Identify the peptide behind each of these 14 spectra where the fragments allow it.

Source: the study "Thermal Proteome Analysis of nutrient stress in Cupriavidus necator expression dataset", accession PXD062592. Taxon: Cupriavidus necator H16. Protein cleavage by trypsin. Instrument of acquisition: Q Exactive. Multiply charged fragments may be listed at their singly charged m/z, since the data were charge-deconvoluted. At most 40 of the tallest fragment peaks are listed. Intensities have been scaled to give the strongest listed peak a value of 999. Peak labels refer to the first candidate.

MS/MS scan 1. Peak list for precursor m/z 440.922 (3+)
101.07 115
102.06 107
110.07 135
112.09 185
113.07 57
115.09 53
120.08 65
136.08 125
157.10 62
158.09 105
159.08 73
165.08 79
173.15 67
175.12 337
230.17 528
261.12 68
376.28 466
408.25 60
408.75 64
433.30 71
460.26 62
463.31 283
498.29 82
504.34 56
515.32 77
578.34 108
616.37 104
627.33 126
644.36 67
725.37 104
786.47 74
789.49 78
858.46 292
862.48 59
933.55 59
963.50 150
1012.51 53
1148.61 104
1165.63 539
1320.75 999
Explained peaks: 376.28 = y1 +K[TMT6plex]; 463.31 = y2 +S; 578.34 = y3 +D; 515.32 = b2 +[TMT6plex]-ER; 644.36 = b3 +E; 858.46 = b5 +VD; 498.29 = b2-NH3; 627.33 = b3-NH3; 616.37 = a3; 1320.75 = p; 102.06 = imm E; 112.09 = imm R-NH3; 230.17 = whole tag
Suggested sequence: [TMT6plex]-EREVDSK[TMT6plex] - confident
Formula: C50[13C]8H99N13[15N]2O19

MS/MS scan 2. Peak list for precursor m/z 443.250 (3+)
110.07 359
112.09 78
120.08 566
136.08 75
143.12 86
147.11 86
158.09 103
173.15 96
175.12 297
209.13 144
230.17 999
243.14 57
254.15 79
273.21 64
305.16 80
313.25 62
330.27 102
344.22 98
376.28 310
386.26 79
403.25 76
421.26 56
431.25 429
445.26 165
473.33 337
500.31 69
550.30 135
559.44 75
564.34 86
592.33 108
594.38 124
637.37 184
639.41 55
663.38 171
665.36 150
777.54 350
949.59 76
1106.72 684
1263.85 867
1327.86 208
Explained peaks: 175.12 = y1 +R; 421.26 = y3 +VF; 550.30 = y4 +E; 663.38 = y5 +L; 344.22 = b1 +[TMT6plex]-N; 431.25 = b2 +S; 665.36 = b4 +PH; 158.09 = y1-NH3; 305.16 = y2-NH3; 403.25 = a2; 500.31 = a3; 637.37 = a4; 110.07 = imm H; 112.09 = imm R-NH3; 120.08 = imm F; 230.17 = whole tag
Suggested sequence: [TMT6plex]-NSPHLEVFR - confident
Formula: C57[13C]4H95N16[15N]O16

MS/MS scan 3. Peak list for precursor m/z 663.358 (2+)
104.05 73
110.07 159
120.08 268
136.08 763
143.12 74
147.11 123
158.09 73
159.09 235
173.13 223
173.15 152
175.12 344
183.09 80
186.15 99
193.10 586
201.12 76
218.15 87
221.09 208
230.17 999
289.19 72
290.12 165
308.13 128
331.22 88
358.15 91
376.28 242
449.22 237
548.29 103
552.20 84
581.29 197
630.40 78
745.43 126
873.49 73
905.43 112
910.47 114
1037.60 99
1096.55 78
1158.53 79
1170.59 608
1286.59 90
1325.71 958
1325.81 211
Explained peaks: 175.12 = y1 +R; 581.29 = y4 +QFM; 331.22 = b1 +[TMT6plex]-T; 630.40 = b4 +VTV; 745.43 = b5 +D; 873.49 = b6 +Q; 158.09 = y1-NH3; 1325.71 = p; 104.05 = imm M; 120.08 = imm F; 230.17 = whole tag
Suggested sequence: [TMT6plex]-TVTVDQFMR - confident
Formula: C55[13C]4H97N14[15N]O17S

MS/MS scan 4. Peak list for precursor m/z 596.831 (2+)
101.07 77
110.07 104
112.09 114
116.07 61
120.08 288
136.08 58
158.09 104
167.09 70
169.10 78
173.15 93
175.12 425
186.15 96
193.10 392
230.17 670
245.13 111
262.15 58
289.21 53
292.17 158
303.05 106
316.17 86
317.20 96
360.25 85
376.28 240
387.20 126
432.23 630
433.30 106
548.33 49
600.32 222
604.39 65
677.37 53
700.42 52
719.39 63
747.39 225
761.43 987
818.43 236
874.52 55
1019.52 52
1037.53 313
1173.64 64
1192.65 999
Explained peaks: 175.12 = y1 +R; 262.15 = y2 +S; 761.43 = y7; 317.20 = b1 +[TMT6plex]-S; 432.23 = b2 +D; 600.32 = b4 +PA; 747.39 = b5 +F; 818.43 = b6 +A; 158.09 = y1-NH3; 245.13 = y2-NH3; 289.21 = a1; 719.39 = a5; 1192.65 = p; 169.10 = internal PA; 316.17 = internal PAF; 387.20 = internal PAFA; 112.09 = imm R-NH3; 120.08 = imm F; 230.17 = whole tag
Suggested sequence: [TMT6plex]-SDPAFAISR - confident
Formula: C50[13C]4H86N13[15N]O16

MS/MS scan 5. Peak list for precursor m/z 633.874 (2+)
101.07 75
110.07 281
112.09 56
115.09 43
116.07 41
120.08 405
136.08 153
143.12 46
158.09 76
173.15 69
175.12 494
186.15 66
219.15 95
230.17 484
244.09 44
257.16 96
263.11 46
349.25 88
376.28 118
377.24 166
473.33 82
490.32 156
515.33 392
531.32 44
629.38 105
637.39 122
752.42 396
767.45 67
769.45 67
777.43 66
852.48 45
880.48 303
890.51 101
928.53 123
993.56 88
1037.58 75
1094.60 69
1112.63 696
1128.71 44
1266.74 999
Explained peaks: 175.12 = y1 +R; 515.33 = y4 +QIV; 777.43 = y6 +FD; 890.51 = y7 +L; 377.24 = b1 +[TMT6plex]-F; 490.32 = b2 +L; 637.39 = b3 +F; 752.42 = b4 +D; 880.48 = b5 +Q; 993.56 = b6 +I; 158.09 = y1-NH3; 257.16 = y2-NH3; 349.25 = a1; 852.48 = a5; 1266.74 = p; 244.09 = internal DQ; 263.11 = internal FD; 101.07 = imm Q; 112.09 = imm R-NH3; 120.08 = imm F; 230.17 = whole tag
Suggested sequence: [TMT6plex]-FLFDQIVR - confident
Formula: C58[13C]4H96N13[15N]O14

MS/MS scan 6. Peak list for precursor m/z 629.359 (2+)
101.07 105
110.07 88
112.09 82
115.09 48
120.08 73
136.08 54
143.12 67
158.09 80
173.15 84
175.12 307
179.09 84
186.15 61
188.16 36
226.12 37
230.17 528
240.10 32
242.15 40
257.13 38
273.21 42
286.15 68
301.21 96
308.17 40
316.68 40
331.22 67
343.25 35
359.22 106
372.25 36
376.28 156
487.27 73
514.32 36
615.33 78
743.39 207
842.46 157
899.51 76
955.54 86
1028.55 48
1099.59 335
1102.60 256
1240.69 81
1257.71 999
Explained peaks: 175.12 = y1 +R; 899.51 = y7; 359.22 = b1 +[TMT6plex]-E; 487.27 = b2 +Q; 615.33 = b3 +Q; 743.39 = b4 +Q; 842.46 = b5 +V; 955.54 = b6 +L; 158.09 = y1-NH3; 286.15 = y2-NH3; 331.22 = a1; 1257.71 = p; 101.07 = imm Q; 112.09 = imm R-NH3; 230.17 = whole tag
Suggested sequence: [TMT6plex]-EQQQVLQR - confident
Formula: C50[13C]4H93N16[15N]O17

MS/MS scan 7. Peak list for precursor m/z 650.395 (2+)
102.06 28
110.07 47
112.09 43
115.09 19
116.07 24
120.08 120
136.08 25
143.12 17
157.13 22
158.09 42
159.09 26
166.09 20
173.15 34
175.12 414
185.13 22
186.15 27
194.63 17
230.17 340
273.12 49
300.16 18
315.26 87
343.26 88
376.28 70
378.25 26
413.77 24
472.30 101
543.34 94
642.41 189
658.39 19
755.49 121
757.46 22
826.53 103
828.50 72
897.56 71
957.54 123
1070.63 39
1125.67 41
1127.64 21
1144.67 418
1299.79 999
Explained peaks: 175.12 = y1 +R; 658.39 = y6; 757.46 = y7 +V; 828.50 = y8 +A; 957.54 = y9 +E; 343.26 = b1 +[TMT6plex]-I; 472.30 = b2 +E; 543.34 = b3 +A; 642.41 = b4 +V; 755.49 = b5 +L; 826.53 = b6 +A; 897.56 = b7 +A; 1125.67 = b9 +LD; 158.09 = y1-NH3; 273.12 = y2-NH3; 315.26 = a1; 1299.79 = p; 157.13 = internal LA-CO; 185.13 = internal LA; 300.16 = internal EAV; 102.06 = imm E; 112.09 = imm R-NH3; 230.17 = whole tag
Suggested sequence: [TMT6plex]-IEAVLAALDR - confident
Formula: C55[13C]4H103N14[15N]O17

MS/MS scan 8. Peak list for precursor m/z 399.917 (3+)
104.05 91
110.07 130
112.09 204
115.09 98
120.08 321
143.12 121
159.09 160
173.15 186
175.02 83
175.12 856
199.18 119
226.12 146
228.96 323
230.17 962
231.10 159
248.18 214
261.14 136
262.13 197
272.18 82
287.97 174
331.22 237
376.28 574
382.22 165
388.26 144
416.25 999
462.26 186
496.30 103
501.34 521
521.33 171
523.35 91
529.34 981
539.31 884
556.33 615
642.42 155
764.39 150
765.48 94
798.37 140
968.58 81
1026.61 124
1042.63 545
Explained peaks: 175.12 = y1 +R; 331.22 = y2 +R; 556.33 = y4 +PQ; 416.25 = b1 +[TMT6plex]-W; 529.34 = b2 +I; 642.42 = b3 +I; 539.31 = y4-NH3; 765.48 = y6-NH3; 388.26 = a1; 501.34 = a2; 226.12 = internal PQ; 382.22 = internal PQR; 112.09 = imm R-NH3; 159.09 = imm W; 230.17 = whole tag
Suggested sequence: [TMT6plex]-WIIPQRR - confident
Formula: C53[13C]4H93N16[15N]O11

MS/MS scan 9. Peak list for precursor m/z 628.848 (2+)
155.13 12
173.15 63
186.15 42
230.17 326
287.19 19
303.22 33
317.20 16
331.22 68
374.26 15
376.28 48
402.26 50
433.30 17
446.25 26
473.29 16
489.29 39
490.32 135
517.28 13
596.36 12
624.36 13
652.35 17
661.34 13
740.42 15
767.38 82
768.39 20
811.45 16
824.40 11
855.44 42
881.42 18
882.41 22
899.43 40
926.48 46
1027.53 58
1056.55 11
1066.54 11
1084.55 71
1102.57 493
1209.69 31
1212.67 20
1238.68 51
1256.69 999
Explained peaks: 376.28 = y1 +K[TMT6plex]; 433.30 = y2 +G; 596.36 = y3 +Y; 740.42 = y5 +GS; 811.45 = y6 +A; 317.20 = b1 +[TMT6plex]-S; 446.25 = b2 +E; 517.28 = b3 +A; 661.34 = b5 +GS; 824.40 = b6 +Y; 881.42 = b7 +G; 489.29 = a3; 1256.69 = p; 230.17 = whole tag
Suggested sequence: [TMT6plex]-SEAGSYGK[TMT6plex] - fairly confident
Formula: C49[13C]8H91N11[15N]2O18
Looks chimeric with: [TMT6plex]-TASYDNK[TMT6plex], charge 2, m/z 628.85; its peaks: 402.26 = b2; 490.32 = y2; 652.35 = b4; 767.38 = b5; 855.44 = y5; 926.48 = y6

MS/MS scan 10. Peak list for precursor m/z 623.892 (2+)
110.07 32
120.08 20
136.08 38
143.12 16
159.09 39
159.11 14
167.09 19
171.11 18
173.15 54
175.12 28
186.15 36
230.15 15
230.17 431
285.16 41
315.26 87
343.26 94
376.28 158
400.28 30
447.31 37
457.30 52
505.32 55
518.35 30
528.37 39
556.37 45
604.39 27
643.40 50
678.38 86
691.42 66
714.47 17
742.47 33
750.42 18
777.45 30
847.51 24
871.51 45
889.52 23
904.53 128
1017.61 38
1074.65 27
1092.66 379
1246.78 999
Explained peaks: 376.28 = y1 +K[TMT6plex]; 505.32 = y2 +E; 604.39 = y3 +V; 691.42 = y4 +S; 847.51 = y6 +GV; 904.53 = y7 +G; 343.26 = b1 +[TMT6plex]-I; 400.28 = b2 +G; 457.30 = b3 +G; 556.37 = b4 +V; 643.40 = b5 +S; 742.47 = b6 +V; 871.51 = b7 +E; 315.26 = a1; 528.37 = a4; 714.47 = a6; 1246.78 = p; 230.17 = whole tag
Suggested sequence: [TMT6plex]-IGGVSVEK[TMT6plex] - confident
Formula: C50[13C]8H101N11[15N]2O16

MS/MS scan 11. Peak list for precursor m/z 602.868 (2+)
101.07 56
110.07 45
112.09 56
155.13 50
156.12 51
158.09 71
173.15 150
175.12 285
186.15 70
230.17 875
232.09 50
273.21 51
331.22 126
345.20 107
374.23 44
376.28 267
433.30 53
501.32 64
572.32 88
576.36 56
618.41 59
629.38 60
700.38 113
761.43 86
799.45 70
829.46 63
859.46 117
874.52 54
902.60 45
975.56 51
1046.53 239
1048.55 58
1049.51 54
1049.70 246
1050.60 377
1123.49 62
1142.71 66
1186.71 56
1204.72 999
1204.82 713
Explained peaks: 376.28 = y1 +K[TMT6plex]; 576.36 = y3 +AE; 761.43 = y5 +GQ; 874.52 = y6 +L; 331.22 = b1 +[TMT6plex]-T; 501.32 = b3 +LG; 629.38 = b4 +Q; 829.46 = b6 +AE; 1204.72 = p; 101.07 = imm Q; 230.17 = whole tag
Suggested sequence: [TMT6plex]-TLGQAEK[TMT6plex] - fairly confident
Formula: C47[13C]8H95N11[15N]2O16

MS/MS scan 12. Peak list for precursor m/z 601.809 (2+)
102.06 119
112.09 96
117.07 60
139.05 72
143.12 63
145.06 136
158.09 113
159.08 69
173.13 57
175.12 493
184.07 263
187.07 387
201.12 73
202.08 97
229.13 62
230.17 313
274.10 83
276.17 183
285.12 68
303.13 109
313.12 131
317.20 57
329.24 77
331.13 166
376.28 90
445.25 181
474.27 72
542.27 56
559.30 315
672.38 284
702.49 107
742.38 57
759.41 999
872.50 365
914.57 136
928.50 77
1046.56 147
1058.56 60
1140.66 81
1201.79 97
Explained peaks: nothing assigned
Suggested sequence: unknown

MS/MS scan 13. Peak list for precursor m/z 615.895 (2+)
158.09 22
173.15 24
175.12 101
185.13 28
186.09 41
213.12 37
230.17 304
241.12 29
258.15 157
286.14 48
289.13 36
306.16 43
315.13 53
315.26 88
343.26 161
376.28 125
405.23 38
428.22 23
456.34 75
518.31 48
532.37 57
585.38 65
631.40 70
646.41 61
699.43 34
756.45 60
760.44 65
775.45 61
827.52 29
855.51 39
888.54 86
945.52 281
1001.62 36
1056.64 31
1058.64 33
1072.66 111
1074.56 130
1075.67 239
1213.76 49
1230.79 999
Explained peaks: 376.28 = y1 +K[TMT6plex]; 532.37 = y3 +GV; 646.41 = y4 +N; 775.45 = y5 +E; 888.54 = y6 +L; 343.26 = b1 +[TMT6plex]-L; 456.34 = b2 +L; 585.38 = b3 +E; 699.43 = b4 +N; 756.45 = b5 +G; 855.51 = b6 +V; 315.26 = a1; 827.52 = a6; 1230.79 = p; 230.17 = whole tag
Suggested sequence: [TMT6plex]-LLENGVK[TMT6plex] - fairly confident
Formula: C50[13C]8H101N11[15N]2O15

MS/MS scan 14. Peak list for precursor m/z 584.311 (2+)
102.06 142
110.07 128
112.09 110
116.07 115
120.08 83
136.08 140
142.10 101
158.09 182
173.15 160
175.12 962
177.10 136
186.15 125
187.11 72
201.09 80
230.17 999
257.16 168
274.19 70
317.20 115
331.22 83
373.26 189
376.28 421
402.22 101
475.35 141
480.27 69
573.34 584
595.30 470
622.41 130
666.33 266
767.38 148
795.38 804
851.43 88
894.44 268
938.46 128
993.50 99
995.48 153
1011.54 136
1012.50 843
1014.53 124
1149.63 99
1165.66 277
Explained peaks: 175.12 = y1 +R; 274.19 = y2 +V; 373.26 = y3 +V; 573.34 = y5 +AE; 851.43 = y7 +YD; 317.20 = b1 +[TMT6plex]-S; 480.27 = b2 +Y; 595.30 = b3 +D; 666.33 = b4 +A; 795.38 = b5 +E; 894.44 = b6 +V; 158.09 = y1-NH3; 257.16 = y2-NH3; 767.38 = a5; 201.09 = internal AE; 102.06 = imm E; 112.09 = imm R-NH3; 136.08 = imm Y; 230.17 = whole tag
Suggested sequence: [TMT6plex]-SYDAEVVR - fairly confident
Formula: C48[13C]4H83N12[15N]O17